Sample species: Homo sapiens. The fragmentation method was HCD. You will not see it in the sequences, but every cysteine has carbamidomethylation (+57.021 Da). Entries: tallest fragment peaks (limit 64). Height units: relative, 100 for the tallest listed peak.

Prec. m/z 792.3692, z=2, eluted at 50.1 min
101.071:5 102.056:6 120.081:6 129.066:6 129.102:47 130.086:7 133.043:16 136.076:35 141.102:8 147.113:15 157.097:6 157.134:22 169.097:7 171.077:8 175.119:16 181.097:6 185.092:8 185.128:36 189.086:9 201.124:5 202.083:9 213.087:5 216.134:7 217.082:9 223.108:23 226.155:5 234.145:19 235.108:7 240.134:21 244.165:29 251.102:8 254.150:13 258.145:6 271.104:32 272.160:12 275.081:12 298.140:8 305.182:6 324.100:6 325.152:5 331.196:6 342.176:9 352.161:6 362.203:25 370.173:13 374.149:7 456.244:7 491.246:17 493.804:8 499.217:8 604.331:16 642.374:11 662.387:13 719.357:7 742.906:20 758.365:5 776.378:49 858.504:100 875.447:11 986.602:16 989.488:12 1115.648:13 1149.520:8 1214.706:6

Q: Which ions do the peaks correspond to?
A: 147.113: y1 +K, 234.145: y2 +S, 305.182: y3 +A, 362.203: y4 +G, 491.246: y5 +E, 604.331: y6 +I, 719.357: y7 +D, 776.378: y8 +G, 875.447: y9 +V, 989.488: y10 +N, 1149.520: y11 +C, 185.128: b2 +IA, 272.160: b3 +S, 129.102: y1-18, 130.086: y1-17, 216.134: y2-18, 758.365: y8-18, 254.150: b3-18, 157.134: a2, 244.165: a3, 374.149: int. CNV, 102.056: imm E, 133.043: imm C(cam), 136.076: imm Y

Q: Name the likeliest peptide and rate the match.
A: IASYCNVGDIEGASK
Confidence in the match: high, 99%
Alternatives: nothing close

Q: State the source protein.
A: Leucine-rich PPR motif-containing protein, mitochondrial (LRPPRC, P42704), residues 204 to 218.

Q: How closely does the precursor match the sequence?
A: The theoretical value, m/z 792.3721, yields a relative error of -3.7 ppm.